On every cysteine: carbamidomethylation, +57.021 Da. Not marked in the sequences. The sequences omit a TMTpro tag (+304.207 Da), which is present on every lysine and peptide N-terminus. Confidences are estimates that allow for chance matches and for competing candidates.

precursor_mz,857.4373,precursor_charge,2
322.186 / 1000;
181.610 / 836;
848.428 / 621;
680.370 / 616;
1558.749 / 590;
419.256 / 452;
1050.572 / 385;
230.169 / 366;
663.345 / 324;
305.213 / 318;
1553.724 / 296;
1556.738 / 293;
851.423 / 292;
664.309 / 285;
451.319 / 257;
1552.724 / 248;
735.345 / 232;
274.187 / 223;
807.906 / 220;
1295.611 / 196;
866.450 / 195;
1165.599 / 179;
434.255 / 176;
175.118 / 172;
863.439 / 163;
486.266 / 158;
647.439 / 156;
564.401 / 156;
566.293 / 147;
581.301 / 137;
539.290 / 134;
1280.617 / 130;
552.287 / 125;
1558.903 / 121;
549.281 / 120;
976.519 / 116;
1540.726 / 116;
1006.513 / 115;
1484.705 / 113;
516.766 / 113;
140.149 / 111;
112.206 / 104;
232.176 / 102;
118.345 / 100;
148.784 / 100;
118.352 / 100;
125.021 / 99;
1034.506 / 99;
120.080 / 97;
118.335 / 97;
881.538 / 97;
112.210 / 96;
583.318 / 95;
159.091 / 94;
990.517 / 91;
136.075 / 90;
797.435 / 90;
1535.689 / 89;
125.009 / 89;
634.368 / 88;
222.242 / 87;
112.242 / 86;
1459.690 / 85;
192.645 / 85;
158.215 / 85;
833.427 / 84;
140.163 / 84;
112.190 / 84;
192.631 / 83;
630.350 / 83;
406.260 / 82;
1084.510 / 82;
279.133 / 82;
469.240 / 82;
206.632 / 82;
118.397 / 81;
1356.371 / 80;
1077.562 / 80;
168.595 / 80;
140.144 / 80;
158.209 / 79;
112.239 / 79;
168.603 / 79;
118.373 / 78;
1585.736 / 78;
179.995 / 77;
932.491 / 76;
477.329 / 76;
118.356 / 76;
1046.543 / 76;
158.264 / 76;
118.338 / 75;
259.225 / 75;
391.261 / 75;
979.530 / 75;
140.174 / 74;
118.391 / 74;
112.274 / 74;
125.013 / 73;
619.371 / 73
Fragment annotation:
274.187 → y2
486.266 → y4
583.318 → y5
680.370 → y6
866.450 → y7
979.530 → y8
1050.572 → y9
1165.599 → y10
1280.617 → y11
434.255 → b1
549.281 → b2
664.309 → b3
735.345 → b4
848.428 → b5
1034.506 → b6
469.240 → y4-NH3
566.293 → y5-NH3
663.345 → y6-NH3
406.260 → a1
1006.513 → a6
159.091 → imm. W
305.213 → tag ion
ID: EDDALWPPPDRV, 0.99
Molecular formula: C71[13C]7H117N17[15N]2O24 | Calculated mass: 1712.8694 Da | Explained intensity: 30% | Specificity: one end was not made by the enzyme | Residues whose order the peaks leave open: P9-D10, R11-V12

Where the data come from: Species: Homo sapiens. Sample conditions: material: Merkel cell carcinoma cells. Protease for the digest: trypsin. Setup: Orbitrap Eclipse, HCD.